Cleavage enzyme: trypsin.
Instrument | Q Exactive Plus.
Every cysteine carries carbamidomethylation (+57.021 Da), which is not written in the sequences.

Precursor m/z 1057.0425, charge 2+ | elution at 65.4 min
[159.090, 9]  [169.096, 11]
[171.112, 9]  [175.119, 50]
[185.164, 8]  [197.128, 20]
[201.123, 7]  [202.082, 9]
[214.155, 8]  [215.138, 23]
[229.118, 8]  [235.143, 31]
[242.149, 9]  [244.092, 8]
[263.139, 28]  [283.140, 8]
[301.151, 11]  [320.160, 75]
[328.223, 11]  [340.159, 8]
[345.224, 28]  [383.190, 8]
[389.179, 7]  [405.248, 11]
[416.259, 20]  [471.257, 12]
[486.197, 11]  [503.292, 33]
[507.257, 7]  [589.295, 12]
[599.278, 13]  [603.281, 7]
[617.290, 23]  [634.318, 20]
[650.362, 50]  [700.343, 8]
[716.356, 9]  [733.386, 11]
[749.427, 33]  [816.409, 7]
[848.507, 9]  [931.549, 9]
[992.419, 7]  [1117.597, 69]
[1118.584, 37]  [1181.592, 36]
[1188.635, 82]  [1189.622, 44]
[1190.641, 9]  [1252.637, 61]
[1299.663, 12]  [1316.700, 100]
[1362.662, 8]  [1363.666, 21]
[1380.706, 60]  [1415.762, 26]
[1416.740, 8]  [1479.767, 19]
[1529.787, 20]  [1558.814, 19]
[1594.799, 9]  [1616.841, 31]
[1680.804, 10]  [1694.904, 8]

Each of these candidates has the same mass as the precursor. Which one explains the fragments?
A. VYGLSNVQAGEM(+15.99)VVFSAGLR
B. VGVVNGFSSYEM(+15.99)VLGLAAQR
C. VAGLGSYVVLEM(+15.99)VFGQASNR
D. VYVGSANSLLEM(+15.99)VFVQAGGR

A, namely VYGLSNVQAGEM(+15.99)VVFSAGLR. The b and y ions that match come to 15 for A, 1 for B, 4 for C and 2 for D.

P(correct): 99%
Annotation: 1316.700 (y13-CH4SO); 1188.635 (y12-CH4SO); 320.160 (b3); 1117.597 (y11-CH4SO); 1252.637 (y12); 1380.706 (y13); 650.362 (y6); 175.119 (y1); 1181.592 (y11); 749.427 (y7); 503.292 (y5); 1616.841 (y16-CH4SO); 235.143 (a2); 345.224 (y3); 263.139 (b2); 1415.762 (y14-CH4SO); 617.290 (b6-NH3); 1363.666 (y13-NH3); 634.318 (b6); 416.259 (y4); 1479.767 (y14); 733.386 (b7); 301.151 (internal SNV); 716.356 (b7-NH3); 242.149 (internal AGL); 171.112 (internal GL); 202.082 (internal SN); 848.507 (y8); 283.140 (internal SNV-H2O); 201.123 (internal LS)